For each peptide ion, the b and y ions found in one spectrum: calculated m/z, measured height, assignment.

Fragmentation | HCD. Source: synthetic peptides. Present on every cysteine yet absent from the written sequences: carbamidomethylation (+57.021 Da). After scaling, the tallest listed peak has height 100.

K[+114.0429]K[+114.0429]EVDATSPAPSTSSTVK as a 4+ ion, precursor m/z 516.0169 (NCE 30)
[147.11, 6](y1)  [246.18, 2](y2)  [347.23, 2](y3)  [403.72, 100](y8++)  [414.71, 5](b5++)  [434.26, 5](y4)
[450.23, 6](b6++)  [485.28, 3](b2)  [487.76, 4](y10++)  [500.76, 10](b7++)  [521.29, 16](y5)  [531.28, 3](y11++)
[544.27, 36](b8++)  [592.80, 11](b9++)  [614.33, 8](b3)  [622.34, 23](y6)  [628.32, 15](b10++)  [709.37, 44](y7)
[713.39, 6](b4)  [720.36, 2](b12++)  [806.43, 76](y8)  [828.42, 5](b5)  [877.46, 3](y9)  [899.46, 7](b6)
[974.52, 6](y10)  [1000.51, 6](b7)  [1061.55, 1](y11)  [1087.54, 11](b8)

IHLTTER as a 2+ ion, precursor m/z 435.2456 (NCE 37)
[175.12, 46](y1)  [251.15, 66](b2)  [304.16, 4](y2)  [364.23, 6](b3)  [378.70, 31](y6++)  [405.21, 6](y3)
[506.26, 57](y4)  [619.34, 100](y5)  [756.40, 10](y6)

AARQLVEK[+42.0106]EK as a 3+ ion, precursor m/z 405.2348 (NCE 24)
[147.11, 16](y1)  [214.12, 2](b4++)  [270.67, 16](b5++)  [276.16, 9](y2)  [299.18, 4](b3)  [427.24, 19](b4)
[446.26, 22](y3)  [536.31, 14](y8++)  [540.33, 75](b5)  [571.83, 23](y9++)  [575.30, 100](y4)  [639.39, 7](b6)
[674.37, 34](y5)

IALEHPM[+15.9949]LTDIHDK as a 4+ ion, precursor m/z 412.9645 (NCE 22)
[147.11, 2](y1)  [185.13, 35](b2)  [200.10, 3](y3++)  [256.64, 31](y4++)  [262.14, 5](y2)  [314.16, 2](y5++)
[362.51, 12](y9+++)  [364.68, 3](y6++)  [399.20, 9](y3)  [404.70, 2](b7++)  [408.20, 5](y10+++)  [451.22, 9](y11+++)
[488.91, 93](y12+++)  [511.77, 2](b9++)  [512.28, 8](y4)  [512.59, 100](y13+++)  [543.27, 22](y9++)  [564.31, 2](b5)
[569.28, 5](b10++)  [611.80, 14](y10++)  [627.31, 11](y5)  [676.32, 46](y11++)  [728.36, 6](y6)  [732.86, 13](y12++)
[808.40, 2](b7)  [1085.53, 4](y9)

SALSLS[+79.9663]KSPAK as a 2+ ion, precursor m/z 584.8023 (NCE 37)
[147.11, 100](y1)  [159.08, 70](b2)  [218.15, 20](y2)  [272.16, 44](b3)  [315.20, 81](y3)  [359.19, 13](b4)
[402.23, 54](y4)  [530.33, 26](y5)  [897.44, 17](y8)

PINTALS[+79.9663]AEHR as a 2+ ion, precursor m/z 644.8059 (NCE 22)
[175.12, 38](y1)  [211.14, 59](b2)  [312.18, 40](y2)  [325.19, 53](b3)  [426.23, 29](b4)  [441.22, 24](y3)
[497.27, 58](b5)  [512.26, 32](y4)  [539.74, 100](y9++)  [610.36, 47](b6)  [679.26, 65](y5)  [792.34, 67](y6)
[863.38, 35](y7)  [964.42, 59](y8)  [1078.47, 76](y9)